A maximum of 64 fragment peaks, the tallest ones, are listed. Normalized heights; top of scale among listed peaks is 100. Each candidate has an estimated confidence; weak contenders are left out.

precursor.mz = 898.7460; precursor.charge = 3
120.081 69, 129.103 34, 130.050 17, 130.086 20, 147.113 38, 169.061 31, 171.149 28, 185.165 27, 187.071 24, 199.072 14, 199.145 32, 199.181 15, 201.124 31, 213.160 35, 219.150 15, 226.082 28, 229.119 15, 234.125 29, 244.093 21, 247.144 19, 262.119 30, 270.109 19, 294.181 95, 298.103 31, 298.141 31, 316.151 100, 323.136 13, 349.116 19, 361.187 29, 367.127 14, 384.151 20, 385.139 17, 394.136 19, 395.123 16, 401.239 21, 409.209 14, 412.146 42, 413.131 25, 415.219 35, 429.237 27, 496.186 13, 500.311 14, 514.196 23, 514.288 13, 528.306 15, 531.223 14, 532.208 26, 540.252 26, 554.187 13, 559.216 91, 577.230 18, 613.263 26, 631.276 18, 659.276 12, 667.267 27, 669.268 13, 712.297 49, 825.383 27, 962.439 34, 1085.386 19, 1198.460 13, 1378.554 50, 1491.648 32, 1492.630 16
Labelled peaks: 147.113 y1 +K, 294.181 y2 +F, 409.209 y3 +D, 540.252 y4 +M, 712.297 y6 +GD, 825.383 y7 +L, 962.439 y8 +H, 1378.554 y12, 1491.648 y13 +L, 187.071 b2 +EG, 577.230 b5 +ENF, 129.103 y1-H2O, 130.086 y1-NH3, 262.119 y4-NH3++, 169.061 b2-H2O, 298.103 b3-H2O, 412.146 b4-H2O, 413.131 b4-NH3, 559.216 b5-H2O, 659.276 b6-NH3, 171.149 int VV-CO, 185.165 int VL-CO, 199.145 int VV, 201.124 int LS, 213.160 int VL, 219.150 int FV-CO, 226.082 int EN-H2O, 229.119 int DI, 244.093 int EN, 247.144 int FV, 298.141 int LSD-H2O, 316.151 int LSD, 361.187 int NFV, 415.219 int VLSD, 429.237 int LSDI, 120.081 imm. F
ID: EGENFVVLSDILGDEDHLGDMDFK (good, 90%)
Modified residues: none
Formula: C117H176N28O43S
Mass error: -0.2 ppm
From protein: Polyribonucleotide nucleotidyltransferase (pnp, B4F2C3)
Location: 471-494
Residues the ladder does not order: E1-G2, E3-F5, V6-I11, G13-D16, G19-D20

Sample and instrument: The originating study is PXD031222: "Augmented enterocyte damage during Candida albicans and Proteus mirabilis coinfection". The study covers Candida albicans and Proteus mirabilis HI4320. Sample details: strain: HI4320; medium: KBM cell culture medium; treatment: none (unconditioned medium); time: 5 h. Proteolysis: trypsin. Recorded on Q Exactive HF.